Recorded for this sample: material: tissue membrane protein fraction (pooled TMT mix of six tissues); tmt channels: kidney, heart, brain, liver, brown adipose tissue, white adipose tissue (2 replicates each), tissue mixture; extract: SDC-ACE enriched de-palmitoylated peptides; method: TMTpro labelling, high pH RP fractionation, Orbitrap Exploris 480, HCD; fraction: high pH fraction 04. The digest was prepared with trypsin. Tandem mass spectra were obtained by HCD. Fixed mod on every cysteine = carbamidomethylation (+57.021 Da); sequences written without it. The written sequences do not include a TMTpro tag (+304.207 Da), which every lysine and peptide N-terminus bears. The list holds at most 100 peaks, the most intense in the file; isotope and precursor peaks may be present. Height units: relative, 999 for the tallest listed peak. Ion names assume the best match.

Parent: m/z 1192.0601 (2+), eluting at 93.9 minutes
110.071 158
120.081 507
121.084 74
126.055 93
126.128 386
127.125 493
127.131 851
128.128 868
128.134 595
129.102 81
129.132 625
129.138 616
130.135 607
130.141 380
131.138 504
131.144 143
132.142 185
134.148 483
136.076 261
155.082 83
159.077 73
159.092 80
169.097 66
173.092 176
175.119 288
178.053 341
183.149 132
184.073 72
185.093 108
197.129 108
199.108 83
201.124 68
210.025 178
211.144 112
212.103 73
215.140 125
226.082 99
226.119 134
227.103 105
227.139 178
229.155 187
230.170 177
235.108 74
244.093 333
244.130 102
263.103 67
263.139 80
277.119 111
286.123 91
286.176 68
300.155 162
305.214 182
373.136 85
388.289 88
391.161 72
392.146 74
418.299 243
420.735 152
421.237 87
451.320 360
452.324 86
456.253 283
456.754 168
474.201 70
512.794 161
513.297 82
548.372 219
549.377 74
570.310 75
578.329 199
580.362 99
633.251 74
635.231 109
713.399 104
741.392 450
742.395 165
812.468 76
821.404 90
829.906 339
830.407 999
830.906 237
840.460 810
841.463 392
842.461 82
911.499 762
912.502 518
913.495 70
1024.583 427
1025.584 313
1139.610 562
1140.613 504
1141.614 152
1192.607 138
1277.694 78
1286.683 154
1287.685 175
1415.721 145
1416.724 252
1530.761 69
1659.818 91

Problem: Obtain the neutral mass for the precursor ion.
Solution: M = (m/z − 1.00728) × 2 = 2382.106 Da.

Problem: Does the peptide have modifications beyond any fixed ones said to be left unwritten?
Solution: The answer is no.

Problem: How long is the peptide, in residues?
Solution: Peptide length = 19 residues.

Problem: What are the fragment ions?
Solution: 418.299: b1, 578.329: b2, 741.392: b3, 840.460: b4, 911.499: b5, 1024.583: b6, 1139.610: b7, 1286.683: b8, 1415.721: b9, 713.399: a3, 812.468: a4, 226.119: internal ATA-H2O, 244.130: internal ATA, 300.155: internal ALD, 373.136: internal ENE, 391.161: internal FEN, 392.146: internal DFE, 120.081: F immonium, 136.076: Y immonium, 305.214: whole tag, 126.128: tag reporter, 127.125: tag reporter, 127.131: tag reporter, 128.128: tag reporter, 128.134: tag reporter, 129.132: tag reporter, 129.138: tag reporter, 130.135: tag reporter, 130.141: tag reporter, 131.138: tag reporter, 131.144: tag reporter, 132.142: tag reporter, 134.148: tag reporter, 121.084: F immonium isotope, 742.395: b3 isotope, 841.463: b4 isotope, 842.461: b4 2nd isotope, 912.502: b5 isotope, 1025.584: b6 isotope, 1140.613: b7 isotope, 1141.614: b7 2nd isotope, 1287.685: b8 isotope

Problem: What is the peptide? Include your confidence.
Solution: LCYVALDFENEMATAASSS
Match probability: 0.99
Could also be: none in contention

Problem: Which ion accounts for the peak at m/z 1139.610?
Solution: m/z 1139.610 = b7; the first 7 residues (LCYVALD), charge 1+.